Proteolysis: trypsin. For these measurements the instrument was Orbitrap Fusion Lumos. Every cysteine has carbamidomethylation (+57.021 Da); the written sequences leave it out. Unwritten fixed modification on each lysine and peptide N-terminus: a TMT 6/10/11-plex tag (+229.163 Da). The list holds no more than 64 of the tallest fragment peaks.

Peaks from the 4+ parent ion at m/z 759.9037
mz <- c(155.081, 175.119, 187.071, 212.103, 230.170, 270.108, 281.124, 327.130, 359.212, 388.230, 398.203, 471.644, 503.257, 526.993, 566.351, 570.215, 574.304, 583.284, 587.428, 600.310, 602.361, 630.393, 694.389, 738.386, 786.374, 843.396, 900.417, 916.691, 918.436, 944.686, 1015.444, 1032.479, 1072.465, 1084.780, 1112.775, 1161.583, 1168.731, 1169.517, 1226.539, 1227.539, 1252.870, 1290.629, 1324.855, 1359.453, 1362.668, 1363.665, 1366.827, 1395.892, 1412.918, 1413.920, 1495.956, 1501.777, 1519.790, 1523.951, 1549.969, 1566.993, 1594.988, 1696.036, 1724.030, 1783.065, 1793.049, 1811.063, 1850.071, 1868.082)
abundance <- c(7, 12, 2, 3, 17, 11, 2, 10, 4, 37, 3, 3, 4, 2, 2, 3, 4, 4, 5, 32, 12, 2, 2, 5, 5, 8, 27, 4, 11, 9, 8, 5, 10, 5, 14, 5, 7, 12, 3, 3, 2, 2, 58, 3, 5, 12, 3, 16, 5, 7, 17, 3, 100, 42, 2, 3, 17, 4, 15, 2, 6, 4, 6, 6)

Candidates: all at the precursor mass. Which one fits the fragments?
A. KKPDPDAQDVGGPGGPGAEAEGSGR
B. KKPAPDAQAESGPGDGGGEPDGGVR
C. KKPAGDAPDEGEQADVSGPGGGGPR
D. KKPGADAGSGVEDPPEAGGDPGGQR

Select B (KKPAPDAQAESGPGDGGGEPDGGVR).

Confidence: high
Annotated peaks: 1324.855: b6+, 1523.951: b8+, 388.230: y4+, 600.310: y6+, 900.417: y10+, 230.170: whole tag, 1594.988: b9+, 1495.956: a8+, 1395.892: b7+, 1724.030: b10+, 1112.775: b4+, 175.119: y1+, 1169.517: y13+, 270.108: internal PGD, 327.130: internal GPGD, 1072.465: y12+, 944.686: b2+, 843.396: y9+, 1015.444: y11+, 155.081: internal GP, 1793.049: b11-H2O+, 1850.071: b12-H2O+, 1868.082: b12+, 1084.780: a4+, 786.374: y8+, 587.428: b1+, 1811.063: b11+, 916.691: a2+, 503.257: y5+, 1696.036: a10+, 583.284: y6-NH3+, 1227.539: y14+ isotope, 1566.993: a9+, 212.103: internal GPG, 1226.539: y14+, 187.071: internal DA, 1783.065: a11+